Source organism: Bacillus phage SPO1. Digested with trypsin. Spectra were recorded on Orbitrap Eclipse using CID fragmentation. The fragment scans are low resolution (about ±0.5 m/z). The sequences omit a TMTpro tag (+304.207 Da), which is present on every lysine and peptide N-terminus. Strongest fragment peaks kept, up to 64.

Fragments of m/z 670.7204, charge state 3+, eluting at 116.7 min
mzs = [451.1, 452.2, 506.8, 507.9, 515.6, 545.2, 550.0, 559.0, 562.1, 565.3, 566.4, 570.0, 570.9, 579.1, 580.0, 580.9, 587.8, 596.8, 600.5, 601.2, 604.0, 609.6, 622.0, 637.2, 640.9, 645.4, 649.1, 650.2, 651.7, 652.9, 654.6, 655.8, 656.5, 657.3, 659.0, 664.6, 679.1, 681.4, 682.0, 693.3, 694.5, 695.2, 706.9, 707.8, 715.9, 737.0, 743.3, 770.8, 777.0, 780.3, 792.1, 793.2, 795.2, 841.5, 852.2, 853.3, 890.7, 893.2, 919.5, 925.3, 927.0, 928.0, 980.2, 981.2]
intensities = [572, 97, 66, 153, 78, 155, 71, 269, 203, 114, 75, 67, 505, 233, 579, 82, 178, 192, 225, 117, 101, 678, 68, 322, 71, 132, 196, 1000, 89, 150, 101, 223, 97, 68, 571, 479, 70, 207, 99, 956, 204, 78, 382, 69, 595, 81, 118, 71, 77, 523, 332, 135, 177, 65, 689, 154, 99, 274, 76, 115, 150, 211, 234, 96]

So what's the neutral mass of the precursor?
From (m/z − 1.00728) × 3 we get 2009.139 Da.

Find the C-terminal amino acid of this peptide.
K = lysine.

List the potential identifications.
#1 VGYLDQHTVLEK - secure

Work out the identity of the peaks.
451.1 = y1, 452.2 = y1 iso1, 515.6 = y6(2+), 550.0 = b7-H2O(2+), 559.0 = b7(2+), 562.1 = y2-H2O, 580.0 = y2, 580.9 = y2 iso1, 609.6 = b8(2+), 637.2 = y8(2+), 659.0 = b9(2+), 664.6 = parent-H2O(3+), 693.3 = y3, 694.5 = y3 iso1, 715.9 = b10(2+), 737.0 = b4, 780.3 = b11(2+), 792.1 = y4, 793.2 = y4 iso1, 852.2 = b5, 853.3 = b5 iso1, 893.2 = y5, 980.2 = b6, 981.2 = b6 iso1

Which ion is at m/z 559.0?
The peak at m/z 559.0 comes from b7(2+), that is, the first 7 residues (VGYLDQH), charge 2+.